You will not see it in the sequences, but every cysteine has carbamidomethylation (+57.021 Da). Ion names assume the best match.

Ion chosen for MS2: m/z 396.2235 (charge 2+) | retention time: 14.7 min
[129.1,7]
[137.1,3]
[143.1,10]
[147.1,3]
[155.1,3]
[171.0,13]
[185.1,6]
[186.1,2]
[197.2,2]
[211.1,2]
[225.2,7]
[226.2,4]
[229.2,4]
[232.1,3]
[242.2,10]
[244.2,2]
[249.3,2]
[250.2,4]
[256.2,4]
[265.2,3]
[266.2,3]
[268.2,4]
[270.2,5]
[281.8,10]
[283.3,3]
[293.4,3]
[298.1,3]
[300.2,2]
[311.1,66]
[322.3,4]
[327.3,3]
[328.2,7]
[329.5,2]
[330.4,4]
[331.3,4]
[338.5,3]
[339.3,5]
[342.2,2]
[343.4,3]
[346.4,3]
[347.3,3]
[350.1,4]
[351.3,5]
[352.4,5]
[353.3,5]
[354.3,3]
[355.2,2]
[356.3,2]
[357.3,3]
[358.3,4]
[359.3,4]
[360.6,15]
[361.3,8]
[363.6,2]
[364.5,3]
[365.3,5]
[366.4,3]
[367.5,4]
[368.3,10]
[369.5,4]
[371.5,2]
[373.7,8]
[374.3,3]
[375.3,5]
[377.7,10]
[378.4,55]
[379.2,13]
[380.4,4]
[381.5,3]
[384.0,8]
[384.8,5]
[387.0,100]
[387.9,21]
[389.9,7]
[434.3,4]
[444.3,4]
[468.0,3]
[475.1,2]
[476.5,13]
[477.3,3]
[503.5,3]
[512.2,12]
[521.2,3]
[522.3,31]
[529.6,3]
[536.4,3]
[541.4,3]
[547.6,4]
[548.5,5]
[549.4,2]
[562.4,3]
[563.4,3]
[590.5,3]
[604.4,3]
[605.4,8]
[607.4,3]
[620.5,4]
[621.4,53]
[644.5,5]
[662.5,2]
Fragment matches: 185.1 -> y1 +R[Label:13C(6)15N(4)], 256.2 -> y2 +A, 522.3 -> y4 +EH, 621.4 -> y5 +V, 311.1 -> y5++, 171.0 -> b2 +AV, 270.2 -> b3 +V, 607.4 -> b6 +EHA, 143.1 -> a2, 242.2 -> a3, 387.0 -> parent-H2O++
Putative IDs: {"AVVEHAR[Label:13C(6)15N(4)]": "95%"}
Chemical formula: C27[13C]6H56N8[15N]4O10; Precursor error: -0.1 ppm; Intensity explained: 40%; Bond coverage: 4 of 6; From protein: Acetyltransferase, GNAT family protein (NWMN_2419, A0A0H3KAG0); Residues: 62-68; Species: Staphylococcus aureus; Precursor neutral mass: 790.432 Da; Order not fixed by the main ion series: A1-V2, E4-H5

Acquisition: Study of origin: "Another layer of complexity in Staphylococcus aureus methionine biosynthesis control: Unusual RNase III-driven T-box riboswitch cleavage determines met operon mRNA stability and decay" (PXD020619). Biological source: Staphylococcus aureus subsp. aureus str. Newman. Protease for the digest: trypsin. Frag. method: CID. MS2 resolution: low (0.5 m/z tolerance).